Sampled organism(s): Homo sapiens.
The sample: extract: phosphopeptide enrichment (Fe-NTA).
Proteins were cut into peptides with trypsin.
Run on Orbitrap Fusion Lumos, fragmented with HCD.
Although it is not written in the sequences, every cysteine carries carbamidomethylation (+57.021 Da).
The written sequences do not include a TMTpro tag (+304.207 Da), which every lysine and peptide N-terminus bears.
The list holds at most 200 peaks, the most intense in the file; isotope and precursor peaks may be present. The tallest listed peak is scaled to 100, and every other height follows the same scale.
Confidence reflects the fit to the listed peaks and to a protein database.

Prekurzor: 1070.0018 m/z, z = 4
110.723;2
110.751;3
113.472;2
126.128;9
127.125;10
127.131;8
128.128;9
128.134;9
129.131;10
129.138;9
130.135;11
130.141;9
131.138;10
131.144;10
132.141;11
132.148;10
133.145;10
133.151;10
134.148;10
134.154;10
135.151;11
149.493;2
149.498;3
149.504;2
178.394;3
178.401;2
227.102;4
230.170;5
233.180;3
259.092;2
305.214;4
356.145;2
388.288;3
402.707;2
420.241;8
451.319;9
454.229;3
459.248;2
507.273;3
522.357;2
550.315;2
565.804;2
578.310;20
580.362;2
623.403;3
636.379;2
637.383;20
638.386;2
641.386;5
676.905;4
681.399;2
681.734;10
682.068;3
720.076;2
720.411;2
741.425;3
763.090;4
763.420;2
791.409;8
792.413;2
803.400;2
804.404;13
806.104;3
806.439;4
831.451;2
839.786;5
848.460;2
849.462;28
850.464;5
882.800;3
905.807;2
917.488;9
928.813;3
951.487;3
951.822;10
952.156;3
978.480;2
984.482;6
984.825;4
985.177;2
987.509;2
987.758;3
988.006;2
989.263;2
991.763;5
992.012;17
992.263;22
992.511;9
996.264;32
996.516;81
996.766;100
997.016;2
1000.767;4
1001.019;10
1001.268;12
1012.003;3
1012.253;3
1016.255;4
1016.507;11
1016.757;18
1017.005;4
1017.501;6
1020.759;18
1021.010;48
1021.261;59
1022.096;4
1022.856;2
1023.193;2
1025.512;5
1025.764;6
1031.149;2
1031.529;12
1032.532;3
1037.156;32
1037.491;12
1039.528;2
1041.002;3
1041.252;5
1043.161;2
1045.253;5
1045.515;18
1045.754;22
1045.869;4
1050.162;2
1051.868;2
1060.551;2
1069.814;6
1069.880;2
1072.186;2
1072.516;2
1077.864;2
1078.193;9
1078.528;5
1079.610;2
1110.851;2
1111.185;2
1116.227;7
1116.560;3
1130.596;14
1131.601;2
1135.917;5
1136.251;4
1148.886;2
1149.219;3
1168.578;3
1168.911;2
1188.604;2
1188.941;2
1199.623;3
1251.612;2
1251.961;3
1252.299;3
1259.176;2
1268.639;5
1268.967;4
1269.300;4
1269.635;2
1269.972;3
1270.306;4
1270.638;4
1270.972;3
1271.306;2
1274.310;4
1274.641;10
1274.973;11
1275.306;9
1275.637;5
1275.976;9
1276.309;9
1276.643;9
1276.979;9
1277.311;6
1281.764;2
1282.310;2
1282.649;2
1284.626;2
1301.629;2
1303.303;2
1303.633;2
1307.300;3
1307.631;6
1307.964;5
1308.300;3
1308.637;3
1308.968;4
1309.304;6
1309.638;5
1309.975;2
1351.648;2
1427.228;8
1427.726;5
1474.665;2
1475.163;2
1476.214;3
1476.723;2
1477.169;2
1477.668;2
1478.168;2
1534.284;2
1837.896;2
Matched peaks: 451.319 is y1 +K, 580.362 is y2 +E, 637.383 is y3 +G, 849.462 is y5 +PD, 1281.764 is y6 +K, 641.386 is y6++, 676.905 is y7++ +A, 741.425 is y8++ +E, 1022.096 is y10++ +KE, 681.734 is y10+++, 1079.610 is y11++ +D, 720.076 is y11+++, 763.090 is y12+++ +E, 806.104 is y13+++ +E, 1259.176 is y14++ +T, 839.786 is y14+++, 882.800 is y15+++ +E, 420.241 is b1 +D, 507.273 is b2 +S, 578.310 is b3 +A, 804.404 is b5 +PE, 917.488 is b6 +L, 1031.529 is b7 +N, 1130.596 is b8 +V, 831.451 is y5-H2O, 1199.623 is b9-H3PO4, 550.315 is a3, 454.229 is internal PELN, 305.214 is whole tag, 126.128 is reporter, 127.125 is reporter, 127.131 is reporter, 128.128 is reporter, 128.134 is reporter, 129.131 is reporter, 129.138 is reporter, 130.135 is reporter, 130.141 is reporter, 131.138 is reporter, 131.144 is reporter, 132.141 is reporter, 132.148 is reporter, 133.145 is reporter, 133.151 is reporter, 134.148 is reporter, 134.154 is reporter, 135.151 is reporter, 638.386 is y3 isotope, 682.068 is y10+++ isotope, 720.411 is y11+++ isotope, 763.420 is y12+++ isotope, 806.439 is y13+++ isotope, 850.464 is y5 isotope, 1032.532 is b7 isotope, 1131.601 is b8 isotope
Best match: DSAPELNVS(ph)S(ph)S(ph)ETEEDKEEAKPDGEK
Conf.: fair, 75%
Lower-ranked matches: DSAPELNVSS(ph)S(ph)ET(ph)EEDKEEAKPDGEK - speculative, 5%; DSAPELNVS(ph)S(ph)SET(ph)EEDKEEAKPDGEK - speculative, 5%; DSAPELNVS(ph)SS(ph)ET(ph)EEDKEEAKPDGEK - speculative, 5%
The peaks do not settle the modification site.
Protein match: Ubiquitin carboxyl-terminal hydrolase 48 (USP48, Q86UV5)
Organism: Homo sapiens